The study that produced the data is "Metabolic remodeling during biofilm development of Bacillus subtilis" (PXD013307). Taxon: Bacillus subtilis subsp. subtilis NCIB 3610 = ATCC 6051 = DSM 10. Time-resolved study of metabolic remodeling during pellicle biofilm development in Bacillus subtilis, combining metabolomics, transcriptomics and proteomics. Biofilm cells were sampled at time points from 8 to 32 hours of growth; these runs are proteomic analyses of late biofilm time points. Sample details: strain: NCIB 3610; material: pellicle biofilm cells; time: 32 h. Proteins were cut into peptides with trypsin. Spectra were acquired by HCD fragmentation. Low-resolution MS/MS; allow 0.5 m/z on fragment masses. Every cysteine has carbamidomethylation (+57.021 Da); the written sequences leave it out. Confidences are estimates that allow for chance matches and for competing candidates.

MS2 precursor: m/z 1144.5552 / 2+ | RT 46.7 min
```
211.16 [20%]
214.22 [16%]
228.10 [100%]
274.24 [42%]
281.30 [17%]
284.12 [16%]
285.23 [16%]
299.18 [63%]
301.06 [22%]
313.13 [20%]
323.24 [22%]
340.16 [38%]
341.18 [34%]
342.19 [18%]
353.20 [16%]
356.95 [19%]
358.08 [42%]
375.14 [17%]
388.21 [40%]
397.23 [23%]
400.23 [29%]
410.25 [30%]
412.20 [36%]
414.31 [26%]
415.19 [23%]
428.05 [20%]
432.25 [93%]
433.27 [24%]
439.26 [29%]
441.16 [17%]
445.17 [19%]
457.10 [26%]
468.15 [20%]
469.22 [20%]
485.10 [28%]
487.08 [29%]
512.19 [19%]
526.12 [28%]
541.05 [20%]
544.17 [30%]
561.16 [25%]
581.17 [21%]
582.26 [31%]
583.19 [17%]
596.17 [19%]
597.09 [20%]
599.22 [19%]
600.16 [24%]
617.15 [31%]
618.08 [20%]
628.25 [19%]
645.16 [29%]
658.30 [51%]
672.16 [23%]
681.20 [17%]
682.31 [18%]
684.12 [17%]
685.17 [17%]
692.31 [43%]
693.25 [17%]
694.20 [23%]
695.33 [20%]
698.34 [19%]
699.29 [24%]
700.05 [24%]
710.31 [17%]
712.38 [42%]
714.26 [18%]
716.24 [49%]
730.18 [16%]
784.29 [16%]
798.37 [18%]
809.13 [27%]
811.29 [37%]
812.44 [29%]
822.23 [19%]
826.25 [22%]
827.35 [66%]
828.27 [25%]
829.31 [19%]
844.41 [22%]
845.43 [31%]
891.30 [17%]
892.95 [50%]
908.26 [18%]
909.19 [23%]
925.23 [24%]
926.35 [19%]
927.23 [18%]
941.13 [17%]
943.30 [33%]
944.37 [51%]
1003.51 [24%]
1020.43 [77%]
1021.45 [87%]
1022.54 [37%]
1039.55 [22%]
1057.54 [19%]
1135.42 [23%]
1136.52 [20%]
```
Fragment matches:
274.24 → y2 +VR
375.14 → y3 +T
432.25 → y4 +G
561.16 → y5 +E
692.31 → y6 +M
1020.43 → y9 +QAE
228.10 → b2 +VQ
299.18 → b3 +A
457.10 → b5 +GT
544.17 → b6 +S
730.18 → b7 +W
844.41 → b8 +N
943.30 → b9 +V
211.16 → b2-NH3
439.26 → b5-H2O
712.38 → b7-H2O
827.35 → b8-NH3
433.27 → y4 M+1
693.25 → y6 M+1
828.27 → b8-NH3 M+1
ID: VQAGTSWNVIPDQAEMEGTVR
Match confidence: confident
Formula: C97H154N28O34S
Calculated mass: 2287.0903 Da
Matched intensity: 29%
Residues whose order the peaks leave open: V1-Q2, G4-T5, I10-D12, Q13-E15, V20-R21